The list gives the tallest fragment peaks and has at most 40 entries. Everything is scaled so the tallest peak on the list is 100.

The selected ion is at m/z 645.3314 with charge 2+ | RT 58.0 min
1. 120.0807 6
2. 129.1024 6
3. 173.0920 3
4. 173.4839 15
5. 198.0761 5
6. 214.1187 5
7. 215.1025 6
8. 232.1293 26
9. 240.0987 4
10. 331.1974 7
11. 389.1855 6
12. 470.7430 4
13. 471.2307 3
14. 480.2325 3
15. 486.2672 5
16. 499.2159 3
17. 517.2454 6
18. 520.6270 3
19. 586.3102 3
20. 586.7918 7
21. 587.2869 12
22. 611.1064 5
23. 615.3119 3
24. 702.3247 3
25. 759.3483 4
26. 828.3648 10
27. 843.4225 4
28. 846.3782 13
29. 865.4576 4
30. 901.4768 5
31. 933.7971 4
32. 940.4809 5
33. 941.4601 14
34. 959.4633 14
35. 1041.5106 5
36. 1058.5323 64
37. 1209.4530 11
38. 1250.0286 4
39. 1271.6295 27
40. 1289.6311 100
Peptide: M[Oxidation]IQQQGGSIVNV
Probability: 0.99
Other contenders: -
PTMs: oxidation on M1 | Chemical formula: C53H92N16O19S | Calculated mass: 1288.6445 Da | Error: +2.9 ppm | Share of listed intensity explained: 43% | Cleavages seen: 7 of 11 | From protein: 3-oxoacyl-[acyl-carrier-protein] reductase (CBR4, Q8N4T8) | Protein's organism: Homo sapiens | Observed mass: 1288.648 Da
Fragment ions: 232.1293 = y2, 331.1974 = y3, 901.4768 = y9, 389.1855 = b3, 517.2454 = b4, 702.3247 = b6, 759.3483 = b7, 846.3782 = b8, 959.4633 = b9, 1058.5323 = b10, 214.1187 = y2-H2O, 215.1025 = y2-NH3, 828.3648 = b8-H2O, 941.4601 = b9-H2O, 1041.5106 = b10-NH3

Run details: The sample comes from Homo sapiens. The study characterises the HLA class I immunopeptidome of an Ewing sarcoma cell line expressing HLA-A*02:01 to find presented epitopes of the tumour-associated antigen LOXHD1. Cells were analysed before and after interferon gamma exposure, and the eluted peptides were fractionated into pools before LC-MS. Conditions of this sample: run type: fraction series; strain: SK-N-MC expressing HLA-A*02:01; material: cells; health: Ewing sarcoma; treatment: untreated; extract: HLA class I peptides (bb7.2 immunoprecipitation); fraction: 7. Protease digestion: not performed. Spectra were acquired on Orbitrap Fusion.